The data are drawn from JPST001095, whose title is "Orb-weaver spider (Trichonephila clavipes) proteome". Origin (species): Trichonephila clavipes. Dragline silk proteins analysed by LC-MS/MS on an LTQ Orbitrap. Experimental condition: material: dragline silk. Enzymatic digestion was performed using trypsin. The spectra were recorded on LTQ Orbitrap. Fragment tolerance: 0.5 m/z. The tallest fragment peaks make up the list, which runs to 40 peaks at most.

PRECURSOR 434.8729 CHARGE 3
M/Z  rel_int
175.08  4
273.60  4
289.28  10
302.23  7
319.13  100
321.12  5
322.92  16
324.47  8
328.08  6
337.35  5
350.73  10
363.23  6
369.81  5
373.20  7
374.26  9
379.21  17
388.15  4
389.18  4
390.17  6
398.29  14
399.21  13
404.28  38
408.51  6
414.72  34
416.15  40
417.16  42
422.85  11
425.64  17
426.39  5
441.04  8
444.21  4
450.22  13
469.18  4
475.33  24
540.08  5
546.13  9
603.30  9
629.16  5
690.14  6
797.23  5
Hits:
- ESGAAAAAAGAADGGR - near certain, 99%
PTMs: none | Cleavages seen: 9 of 15 | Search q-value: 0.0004 | Source protein: Major ampullate spidroin 3B variant 3 (MaSp3B3, A0A8X6WIM3) | Protein's organism: Trichonephila clavipes | Observed mass: 1301.597 Da
Peak assignments: 416.15: b5, 404.28: y4, 414.72: b11++, 475.33: y5, 379.21: b10++, 398.29: b5-H2O, 450.22: b12++, 350.73: b9++, 289.28: y3, 546.13: y6, 603.30: y7, 373.20: y9++, 302.23: y7++, 629.16: b8, 175.08: y1, 469.18: b6-H2O, 444.21: y11++